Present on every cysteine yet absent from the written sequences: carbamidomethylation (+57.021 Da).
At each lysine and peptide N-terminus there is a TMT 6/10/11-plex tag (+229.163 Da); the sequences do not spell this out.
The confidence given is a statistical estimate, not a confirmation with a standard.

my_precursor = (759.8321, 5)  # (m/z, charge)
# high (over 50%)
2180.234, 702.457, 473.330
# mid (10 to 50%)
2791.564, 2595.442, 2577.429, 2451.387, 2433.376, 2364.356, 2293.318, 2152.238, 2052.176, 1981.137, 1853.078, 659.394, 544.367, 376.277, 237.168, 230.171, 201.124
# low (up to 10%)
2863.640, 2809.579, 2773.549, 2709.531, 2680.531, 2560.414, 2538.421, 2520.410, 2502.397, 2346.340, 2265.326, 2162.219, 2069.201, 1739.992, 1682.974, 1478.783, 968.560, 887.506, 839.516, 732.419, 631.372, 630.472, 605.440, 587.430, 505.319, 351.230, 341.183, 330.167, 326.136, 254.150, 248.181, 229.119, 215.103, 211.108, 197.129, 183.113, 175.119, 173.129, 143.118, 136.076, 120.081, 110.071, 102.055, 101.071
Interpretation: KN[Deamidated]HEEEVKGLQAQIASSGLTVEVDAPK
Confidence in the match: near certain
Modified residues: deamidation on N2; Elemental formula: C155[13C]16H284N38[15N]4O53; Matched intensity: 89%; Backbone bonds with an ion: 21 of 26; Protein: Keratin, type I cytoskeletal 18 (KRT18, P05783); Protein's organism: Homo sapiens
Annotated peaks: 2180.234 (b13), 702.457 (b2), 473.330 (y2), 2293.318 (b14), 2364.356 (b15), 544.367 (y3), 376.277 (y1), 2052.176 (b12), 230.171 (cleaved tag), 2577.429 (b18-18), 1981.137 (b11), 659.394 (y4), 2595.442 (b18), 2791.564 (b20-18), 2433.376 (b16-18), 2152.238 (a13), 2451.387 (b16), 201.124 (internal TV), 1853.078 (b10), 237.168 (y2^2), 173.129 (internal TV-28), 2162.219 (b13-18), 2520.410 (b17-18), 229.119 (internal EV), 1682.974 (b8), 2809.579 (b20), 110.071 (Imm-H), 887.506 (y6), 183.113 (internal TV-18), 2265.326 (a14), 102.055 (Imm-E), 101.071 (Imm-Q), 587.430 (b1), 215.103 (internal VD), 211.108 (internal EV-18), 2346.340 (b15-18), 1739.992 (b9), 2680.531 (y22-18), 2538.421 (b17), 839.516 (b3), 330.167 (internal TVE), 968.560 (b4)

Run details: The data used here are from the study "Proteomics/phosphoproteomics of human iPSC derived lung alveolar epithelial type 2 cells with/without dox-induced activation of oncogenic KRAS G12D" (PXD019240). The sample under study is from Homo sapiens. Sample details: strain: iPSC line with NKX2-1 GFP and SFTPC tdTomato reporters; material: iPSC-derived alveolar epithelial type 2 cells; genotype: doxycycline-inducible KRAS G12D in AAVS1; extract: whole proteome; tmt mix: doxycycline vs vehicle. The proteins had been digested by trypsin. Acquisition instrument: Q Exactive HF-X. Fragment m/z values are singly charged equivalents where a charge could be assigned, and as recorded otherwise.